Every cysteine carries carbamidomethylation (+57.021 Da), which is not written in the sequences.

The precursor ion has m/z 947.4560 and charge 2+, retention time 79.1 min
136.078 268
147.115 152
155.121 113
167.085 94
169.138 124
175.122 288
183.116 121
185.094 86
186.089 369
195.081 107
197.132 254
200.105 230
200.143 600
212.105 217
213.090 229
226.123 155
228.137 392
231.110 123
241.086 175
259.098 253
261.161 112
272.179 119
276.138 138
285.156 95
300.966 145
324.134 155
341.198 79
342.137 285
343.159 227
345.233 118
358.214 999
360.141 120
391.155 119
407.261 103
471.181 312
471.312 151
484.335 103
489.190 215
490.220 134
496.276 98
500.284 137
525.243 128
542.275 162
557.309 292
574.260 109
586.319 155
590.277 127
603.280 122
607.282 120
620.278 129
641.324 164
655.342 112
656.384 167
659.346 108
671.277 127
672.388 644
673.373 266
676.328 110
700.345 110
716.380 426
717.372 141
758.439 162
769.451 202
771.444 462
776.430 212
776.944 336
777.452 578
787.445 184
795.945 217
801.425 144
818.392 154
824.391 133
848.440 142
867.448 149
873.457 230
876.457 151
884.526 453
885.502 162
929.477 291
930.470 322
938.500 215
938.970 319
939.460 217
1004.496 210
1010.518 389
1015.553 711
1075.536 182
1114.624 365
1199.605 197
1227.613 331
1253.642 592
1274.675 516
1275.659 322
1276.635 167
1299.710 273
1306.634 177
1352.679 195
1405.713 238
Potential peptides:
1) ETEEMCVMLVSNLPNK [secure, 99%]
Modified residues: only the fixed ones
Chemical formula: C78H132N20O28S3
Theoretical neutral mass: 1892.8682 Da
Intensity explained: 27%
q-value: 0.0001
Observed mass: 1892.897 Da
Order taken from the database: E1-E3, S11-L13
Fragment ions: 147.12 [y1], 261.16 [y2], 358.21 [y3], 672.39 [y6], 771.44 [y7], 884.53 [y8], 1015.55 [y9], 1114.62 [y10], 1274.68 [y11], 1405.71 [y12], 360.14 [b3], 489.19 [b4], 655.34 [y6-NH3], 213.09 [b2-H2O], 342.14 [b3-H2O], 471.18 [b4-H2O]

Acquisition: Organism(s): Homo sapiens. Human proximal tubular HK-2 cells were exposed to sodium oxalate (with sodium selenite also studied) to investigate oxalate-induced injury and ferroptosis by label-free proteomics. These runs hold untreated HK-2 cells and sodium oxalate-treated cells, three replicates each. Sample details: strain: HK-2; material: cells. Cleavage enzyme: trypsin. MS2 spectra: HCD, acquired on Q Exactive.